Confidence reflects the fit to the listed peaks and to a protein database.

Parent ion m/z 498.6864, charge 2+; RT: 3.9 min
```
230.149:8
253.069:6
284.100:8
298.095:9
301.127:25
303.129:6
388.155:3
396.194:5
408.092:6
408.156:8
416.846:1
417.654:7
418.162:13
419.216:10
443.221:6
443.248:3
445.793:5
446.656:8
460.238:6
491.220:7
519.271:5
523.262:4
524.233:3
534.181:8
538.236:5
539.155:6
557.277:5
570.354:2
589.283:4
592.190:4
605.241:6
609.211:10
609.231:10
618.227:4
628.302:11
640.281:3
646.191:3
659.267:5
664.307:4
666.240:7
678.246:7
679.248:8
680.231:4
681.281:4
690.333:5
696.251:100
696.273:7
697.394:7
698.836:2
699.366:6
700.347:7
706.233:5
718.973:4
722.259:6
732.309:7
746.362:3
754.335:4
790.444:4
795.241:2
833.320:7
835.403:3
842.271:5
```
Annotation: 301.13 = b2, 388.16 = b3, 408.16 = y6-H2O^2, 592.19 = y4-NH3, 609.23 = y4, 678.25 = y5-H2O, 696.25 = y5, 833.32 = y6
Call: YHSC[Carbamidomethyl]C[Carbamidomethyl]NR [0.90]
Modifications: carbamidomethylation on C4 and carbamidomethylation on C5 | Theoretical neutral mass: 995.3702 Da | Precursor mass error: -12.0 ppm | Protein match: Nucleolar complex protein 4 homolog (NOC4L, Q9BVI4) | Precursor neutral mass: 995.358 Da

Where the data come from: Derived from Homo sapiens. Sample conditions: material: esophagogastric junction tissue. Protease for the digest: trypsin. Mass spectrometer: autoflex.